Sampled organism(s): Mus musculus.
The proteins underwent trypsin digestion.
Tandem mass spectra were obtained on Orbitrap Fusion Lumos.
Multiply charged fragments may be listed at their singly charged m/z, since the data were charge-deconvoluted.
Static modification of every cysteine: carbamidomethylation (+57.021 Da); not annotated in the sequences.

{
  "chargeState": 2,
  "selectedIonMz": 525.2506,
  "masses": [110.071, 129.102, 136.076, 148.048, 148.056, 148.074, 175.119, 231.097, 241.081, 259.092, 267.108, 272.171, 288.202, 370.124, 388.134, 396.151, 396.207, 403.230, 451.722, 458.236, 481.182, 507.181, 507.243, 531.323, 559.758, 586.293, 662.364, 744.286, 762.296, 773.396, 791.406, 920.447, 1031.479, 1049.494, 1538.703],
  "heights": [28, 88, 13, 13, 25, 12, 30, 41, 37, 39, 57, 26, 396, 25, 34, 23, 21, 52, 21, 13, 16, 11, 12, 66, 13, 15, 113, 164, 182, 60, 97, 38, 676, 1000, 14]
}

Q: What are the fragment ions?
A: 175.119 is y1+, 231.097 is a2+, 241.081 is b2-H2O+, 259.092 is b2+, 288.202 is y2+, 370.124 is b3-H2O+, 388.134 is b3+, 396.207 is y6++, 403.230 is y3+, 451.722 is y7-H2O++, 531.323 is y4+, 662.364 is y5+, 744.286 is b6-H2O+, 762.296 is b6+, 773.396 is y6-H2O+, 791.406 is y6+, 920.447 is y7+, 1049.494 is precursor+

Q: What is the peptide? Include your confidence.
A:
* EEEMKDLR 0.99

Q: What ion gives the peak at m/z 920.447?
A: The peak at m/z 920.447 is the ion y7+, which here means the last 7 residues (EEMKDLR), charge 1+.

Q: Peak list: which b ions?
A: b2, b3 and b6.

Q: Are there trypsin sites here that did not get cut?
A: 1 left uncut: after K5.

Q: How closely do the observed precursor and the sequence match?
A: The deviation from the calculated m/z of 525.2502 is +0.7 ppm.